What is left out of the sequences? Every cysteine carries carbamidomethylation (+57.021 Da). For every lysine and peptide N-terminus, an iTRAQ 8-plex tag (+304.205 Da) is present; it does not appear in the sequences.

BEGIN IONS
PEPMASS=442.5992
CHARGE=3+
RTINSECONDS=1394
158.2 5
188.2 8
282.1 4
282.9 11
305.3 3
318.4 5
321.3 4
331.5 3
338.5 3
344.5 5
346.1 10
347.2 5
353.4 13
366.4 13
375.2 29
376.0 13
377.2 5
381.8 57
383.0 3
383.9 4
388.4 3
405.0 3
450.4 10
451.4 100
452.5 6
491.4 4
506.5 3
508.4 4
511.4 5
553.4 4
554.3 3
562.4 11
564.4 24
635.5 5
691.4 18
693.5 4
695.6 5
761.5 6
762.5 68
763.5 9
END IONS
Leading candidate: DAAEAIK
Conf.: 98%
Modifications: only the fixed ones; Monoisotopic mass: 1324.7812 Da; Mass error: -4.1 ppm; Observed mass: 1324.776 Da
Assigned peaks:
ion	m/z
y2++	282.9
y3++	318.4
b4++	346.1
b5++	381.8
y1	451.4
y1 13C	452.5
b2	491.4
b3	562.4
y2	564.4
y3	635.5
b4	691.4
b5	762.5
b5 13C	763.5

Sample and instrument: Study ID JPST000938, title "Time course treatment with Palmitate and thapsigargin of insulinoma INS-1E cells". Source organism: Rattus rattus. Sample details: material: INS-1E insulinoma cells; strain: INS-1E. Digestion of the proteins employed trypsin. Run on LTQ Orbitrap Velos, fragmented with CID. Fragment tolerance: 0.5 m/z.